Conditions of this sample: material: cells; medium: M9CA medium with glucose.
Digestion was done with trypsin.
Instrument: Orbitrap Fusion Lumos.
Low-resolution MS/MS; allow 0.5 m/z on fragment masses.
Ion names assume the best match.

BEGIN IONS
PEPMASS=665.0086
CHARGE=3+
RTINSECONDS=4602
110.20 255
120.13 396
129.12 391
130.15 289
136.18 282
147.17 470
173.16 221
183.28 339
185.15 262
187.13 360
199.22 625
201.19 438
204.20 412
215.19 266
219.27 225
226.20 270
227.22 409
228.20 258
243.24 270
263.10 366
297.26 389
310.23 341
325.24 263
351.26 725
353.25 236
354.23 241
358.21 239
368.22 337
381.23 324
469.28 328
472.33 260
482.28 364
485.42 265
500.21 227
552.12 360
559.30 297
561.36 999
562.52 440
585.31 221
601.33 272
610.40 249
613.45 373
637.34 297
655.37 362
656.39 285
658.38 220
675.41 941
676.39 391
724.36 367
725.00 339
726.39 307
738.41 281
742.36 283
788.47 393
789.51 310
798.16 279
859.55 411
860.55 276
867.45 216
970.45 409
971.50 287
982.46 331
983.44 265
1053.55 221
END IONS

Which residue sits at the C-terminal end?
Lysine, i.e. K.

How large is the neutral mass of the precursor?
1992.004 Da, which is the difference m/z − 1.00728 multiplied by 3.

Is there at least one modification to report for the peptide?
Modifications to report: none.

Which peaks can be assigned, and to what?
{"y1 +K": 147.17, "y2 +Y": 310.23, "y3 +A": 381.23, "y4 +T": 482.28, "y5 +Q": 610.40, "y6 +Q": 738.41, "y7 +E": 867.45, "y8 +D": 982.46, "y9 +A": 1053.55, "b2 +LL": 227.22, "b4 +EE": 485.42, "b6 +LG": 655.37, "b7 +A": 726.39, "y1-H2O": 129.12, "b6-H2O": 637.34, "b15-H2O²⁺": 798.16, "a2": 199.22, "immonium Y": 136.18, "y8+i": 983.44}

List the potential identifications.
1. LLEELGAITADEQQTAYK, probability 99%